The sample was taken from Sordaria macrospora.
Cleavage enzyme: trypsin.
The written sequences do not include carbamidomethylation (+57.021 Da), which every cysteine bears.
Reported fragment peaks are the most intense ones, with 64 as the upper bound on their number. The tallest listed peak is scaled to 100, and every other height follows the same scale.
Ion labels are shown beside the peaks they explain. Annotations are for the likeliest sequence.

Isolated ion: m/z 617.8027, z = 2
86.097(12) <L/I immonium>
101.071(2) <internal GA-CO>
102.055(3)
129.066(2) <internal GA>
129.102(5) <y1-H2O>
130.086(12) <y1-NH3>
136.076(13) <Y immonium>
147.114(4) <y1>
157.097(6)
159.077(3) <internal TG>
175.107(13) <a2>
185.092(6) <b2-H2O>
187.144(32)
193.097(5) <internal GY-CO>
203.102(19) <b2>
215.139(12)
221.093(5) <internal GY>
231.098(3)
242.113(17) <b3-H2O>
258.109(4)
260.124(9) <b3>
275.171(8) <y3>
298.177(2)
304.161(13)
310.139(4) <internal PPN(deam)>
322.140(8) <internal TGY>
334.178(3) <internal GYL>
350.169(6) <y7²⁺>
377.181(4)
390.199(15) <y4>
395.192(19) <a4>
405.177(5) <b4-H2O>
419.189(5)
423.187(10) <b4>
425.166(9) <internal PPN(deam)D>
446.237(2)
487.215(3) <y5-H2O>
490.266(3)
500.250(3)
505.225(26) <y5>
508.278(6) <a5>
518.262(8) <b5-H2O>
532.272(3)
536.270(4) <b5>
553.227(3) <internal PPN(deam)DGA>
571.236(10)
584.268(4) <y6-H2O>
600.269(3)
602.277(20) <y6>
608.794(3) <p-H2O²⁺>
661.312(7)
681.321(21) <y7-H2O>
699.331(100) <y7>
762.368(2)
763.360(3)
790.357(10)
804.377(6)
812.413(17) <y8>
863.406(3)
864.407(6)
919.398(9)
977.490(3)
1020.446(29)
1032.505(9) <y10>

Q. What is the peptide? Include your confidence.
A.
  TTGYLPPN(deam)DGAK: 99%